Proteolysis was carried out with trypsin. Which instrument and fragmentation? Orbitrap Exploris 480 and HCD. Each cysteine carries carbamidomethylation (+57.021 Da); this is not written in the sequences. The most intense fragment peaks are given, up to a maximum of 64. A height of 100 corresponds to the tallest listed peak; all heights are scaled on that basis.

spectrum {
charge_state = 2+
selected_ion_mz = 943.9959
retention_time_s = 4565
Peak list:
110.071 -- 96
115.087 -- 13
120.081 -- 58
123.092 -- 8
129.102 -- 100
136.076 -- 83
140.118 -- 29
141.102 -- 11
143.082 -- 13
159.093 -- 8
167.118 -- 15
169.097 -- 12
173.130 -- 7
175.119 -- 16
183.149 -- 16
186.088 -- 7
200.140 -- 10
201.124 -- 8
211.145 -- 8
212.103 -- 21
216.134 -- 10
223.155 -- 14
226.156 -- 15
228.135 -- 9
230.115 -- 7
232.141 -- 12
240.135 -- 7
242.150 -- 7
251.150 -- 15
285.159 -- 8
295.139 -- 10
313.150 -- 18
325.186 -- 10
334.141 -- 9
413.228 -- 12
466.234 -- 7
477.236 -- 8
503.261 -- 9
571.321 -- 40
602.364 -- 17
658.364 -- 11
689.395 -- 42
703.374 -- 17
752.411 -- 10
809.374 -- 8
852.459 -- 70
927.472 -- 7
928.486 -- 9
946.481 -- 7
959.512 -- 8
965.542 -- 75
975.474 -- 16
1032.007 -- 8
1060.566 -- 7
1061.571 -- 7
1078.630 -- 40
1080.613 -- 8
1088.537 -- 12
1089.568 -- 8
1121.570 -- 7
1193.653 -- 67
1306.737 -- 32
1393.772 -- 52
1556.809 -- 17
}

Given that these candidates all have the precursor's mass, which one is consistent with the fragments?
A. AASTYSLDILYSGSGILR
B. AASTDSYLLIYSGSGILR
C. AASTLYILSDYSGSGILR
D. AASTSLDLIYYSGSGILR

A, which is AASTYSLDILYSGSGILR. The b and y ion matches total 12 for A, 10 for B, 7 for C and 7 for D.

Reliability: very high
Peaks accounted for: a2 115.087 | imm(Y) 136.076 | b2 143.082 | int(SL-CO) 173.130 | y1 175.119 | int(SL) 201.124 | b3-H2O 212.103 | b3 230.115 | b4-H2O 313.150 | y6 602.364 | y7 689.395 | b8 809.374 | y8 852.459 | y9 965.542 | y10 1078.630 | y11 1193.653 | y12 1306.737 | y13 1393.772